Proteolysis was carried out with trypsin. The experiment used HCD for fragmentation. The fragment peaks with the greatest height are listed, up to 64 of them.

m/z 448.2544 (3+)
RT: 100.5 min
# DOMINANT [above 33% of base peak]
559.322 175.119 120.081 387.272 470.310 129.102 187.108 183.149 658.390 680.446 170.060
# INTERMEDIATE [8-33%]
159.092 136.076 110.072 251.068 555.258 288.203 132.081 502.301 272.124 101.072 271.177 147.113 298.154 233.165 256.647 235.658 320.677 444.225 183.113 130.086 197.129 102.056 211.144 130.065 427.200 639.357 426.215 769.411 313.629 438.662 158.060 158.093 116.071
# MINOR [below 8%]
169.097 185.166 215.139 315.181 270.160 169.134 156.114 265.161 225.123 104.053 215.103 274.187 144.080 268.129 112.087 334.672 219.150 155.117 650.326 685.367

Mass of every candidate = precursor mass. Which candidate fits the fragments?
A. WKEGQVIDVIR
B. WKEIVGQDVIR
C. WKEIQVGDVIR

Candidate C, WKEIQVGDVIR.

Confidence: 99%
Ions assigned: imm. Q 101.072; imm. E 102.056; imm. R-NH3 112.087; b2^2 158.093; imm. W 159.092; y1 175.119; y2-NH3 271.177; int. VGD 272.124; y2 288.203; b2-NH3 298.154; b2 315.181; b5-NH3^2 334.672; y3 387.272; b3-H2O 426.215; b3-NH3 427.200; b3 444.225; y4 502.301; y5 559.322; y6 658.390; b5 685.367